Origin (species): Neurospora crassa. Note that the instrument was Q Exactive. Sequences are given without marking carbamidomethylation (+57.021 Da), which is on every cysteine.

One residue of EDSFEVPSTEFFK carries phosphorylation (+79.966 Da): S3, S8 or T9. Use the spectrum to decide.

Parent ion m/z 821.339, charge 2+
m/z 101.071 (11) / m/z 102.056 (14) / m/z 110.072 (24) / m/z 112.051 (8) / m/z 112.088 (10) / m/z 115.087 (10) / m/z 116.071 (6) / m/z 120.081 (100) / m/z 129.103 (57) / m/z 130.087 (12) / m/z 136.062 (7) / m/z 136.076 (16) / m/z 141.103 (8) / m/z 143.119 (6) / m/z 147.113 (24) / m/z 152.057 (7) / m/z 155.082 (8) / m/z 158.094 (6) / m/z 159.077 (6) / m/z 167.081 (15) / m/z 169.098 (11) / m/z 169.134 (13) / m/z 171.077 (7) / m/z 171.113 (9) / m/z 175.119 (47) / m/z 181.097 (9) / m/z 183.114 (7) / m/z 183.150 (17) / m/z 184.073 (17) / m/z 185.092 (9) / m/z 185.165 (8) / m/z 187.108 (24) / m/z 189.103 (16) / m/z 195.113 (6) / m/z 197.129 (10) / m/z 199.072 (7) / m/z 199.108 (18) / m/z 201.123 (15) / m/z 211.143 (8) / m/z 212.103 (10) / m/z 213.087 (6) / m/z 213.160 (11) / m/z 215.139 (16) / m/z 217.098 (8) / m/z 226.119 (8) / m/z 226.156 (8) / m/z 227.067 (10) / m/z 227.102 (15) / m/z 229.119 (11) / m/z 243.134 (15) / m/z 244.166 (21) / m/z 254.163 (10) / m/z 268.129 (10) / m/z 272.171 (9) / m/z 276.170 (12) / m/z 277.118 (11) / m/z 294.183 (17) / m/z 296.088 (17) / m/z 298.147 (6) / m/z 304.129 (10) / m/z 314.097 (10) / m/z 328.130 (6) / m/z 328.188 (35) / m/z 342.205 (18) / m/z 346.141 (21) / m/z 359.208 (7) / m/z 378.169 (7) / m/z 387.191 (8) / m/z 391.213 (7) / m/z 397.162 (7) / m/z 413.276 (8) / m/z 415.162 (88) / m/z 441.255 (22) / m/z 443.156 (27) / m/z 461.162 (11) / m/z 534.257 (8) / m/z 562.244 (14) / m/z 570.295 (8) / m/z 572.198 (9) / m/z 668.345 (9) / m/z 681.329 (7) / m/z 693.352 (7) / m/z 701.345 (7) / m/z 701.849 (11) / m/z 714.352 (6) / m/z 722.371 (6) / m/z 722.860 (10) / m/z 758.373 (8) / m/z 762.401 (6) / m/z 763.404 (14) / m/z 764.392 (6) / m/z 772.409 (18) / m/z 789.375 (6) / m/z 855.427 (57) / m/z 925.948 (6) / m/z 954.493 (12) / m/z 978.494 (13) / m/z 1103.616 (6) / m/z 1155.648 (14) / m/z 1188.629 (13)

S3 accounts for y6 at 758.373, y7 at 855.427 and y8 at 954.493, which S8 cannot do. Placement on S3 fits y6 at 758.373, y7 at 855.427 and y8 at 954.493; placement on T9 does not. The modification is on S3: EDS[+79.9663]FEVPSTEFFK.

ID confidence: secure, 99%
Ions assigned: 147.113 = y1 | 294.183 = y2 | 441.255 = y3 | 570.295 = y4 | 758.373 = y6 | 855.427 = y7 | 954.493 = y8 | 129.103 = y1-H2O | 130.087 = y1-NH3 | 276.170 = y2-H2O | 227.067 = b2-H2O | 314.097 = b3-H3PO4 | 461.162 = b4-H3PO4 | 102.056 = a1 | 378.169 = int TEF | 562.244 = int PSTEF | 120.081 = Imm-F